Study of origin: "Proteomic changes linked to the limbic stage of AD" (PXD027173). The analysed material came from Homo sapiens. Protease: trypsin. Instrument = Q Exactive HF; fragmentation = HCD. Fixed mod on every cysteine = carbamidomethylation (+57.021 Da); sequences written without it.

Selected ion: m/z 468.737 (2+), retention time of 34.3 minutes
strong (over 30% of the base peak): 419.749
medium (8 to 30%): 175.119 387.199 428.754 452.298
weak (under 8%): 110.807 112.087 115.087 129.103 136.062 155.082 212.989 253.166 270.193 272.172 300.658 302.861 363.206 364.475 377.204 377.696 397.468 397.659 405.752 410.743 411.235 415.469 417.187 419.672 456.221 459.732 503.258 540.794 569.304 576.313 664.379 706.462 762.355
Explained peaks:
mz,ion
175.119,y1
387.199,y3
270.193,b2
762.355,b6
456.221,y4-H3PO4
569.304,y5-H3PO4
363.206,y6-H3PO4++
253.166,b2-NH3
452.298,b4-H3PO4
664.379,b6-H3PO4
419.749,p-H3PO4++
459.732,p-H2O++
112.087,imm. R-NH3
Hits: {"LRIS(+79.97)PDR": 0.99}
Mods: phosphorylation on S4 | Monoisotopic mass: 935.4590 Da | Bond coverage: 3 of 6 | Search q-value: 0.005 | From protein: Macrophage migration inhibitory factor (MIF, P14174) | Protein's organism: Homo sapiens | Observed mass: 935.459 Da | Order taken from the database: L1-R2, I3-S4, P5-D6